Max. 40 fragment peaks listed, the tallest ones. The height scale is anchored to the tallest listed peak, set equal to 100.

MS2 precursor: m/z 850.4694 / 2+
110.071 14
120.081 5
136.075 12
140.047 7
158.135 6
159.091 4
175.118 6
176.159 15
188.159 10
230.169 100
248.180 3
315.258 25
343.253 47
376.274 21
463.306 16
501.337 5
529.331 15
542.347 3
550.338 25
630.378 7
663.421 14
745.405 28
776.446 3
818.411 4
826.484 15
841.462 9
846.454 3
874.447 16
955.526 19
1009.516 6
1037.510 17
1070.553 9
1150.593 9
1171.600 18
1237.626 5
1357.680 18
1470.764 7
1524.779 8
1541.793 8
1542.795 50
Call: [+229.1629]-LWTDEYLSSK[+229.1629] (confidence 99%)
Chemical formula: C73[13C]8H124N14[15N]2O23 | Precursor mass error: +0.5 ppm | Explained intensity: 76% | Protein: JmjC domain-containing protein (NEMVEDRAFT_v1g245101, A7SGD8) | Protein positions: 77-86 | Taxon: Nematostella vectensis
Fragment ions:
136.08 imm(Y)
159.09 imm(W)
230.17 intact tag
315.26 a1
343.25 b1
376.27 y1
463.31 y2
501.34 a2
529.33 b2
550.34 y3
630.38 b3
663.42 y4
745.41 b4
826.48 y5
841.46 precursor-H2O^2
846.45 a5
874.45 b5
955.53 y6
1009.52 a6
1037.51 b6
1070.55 y7
1150.59 b7
1171.60 y8
1237.63 b8
1357.68 y9

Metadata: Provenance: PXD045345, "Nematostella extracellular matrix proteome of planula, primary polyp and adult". The biological source of the sample is Nematostella vectensis. Experimental condition: material: decellularized mesoglea (extracellular matrix). Cleaved with trypsin. Spectrometer: Q Exactive.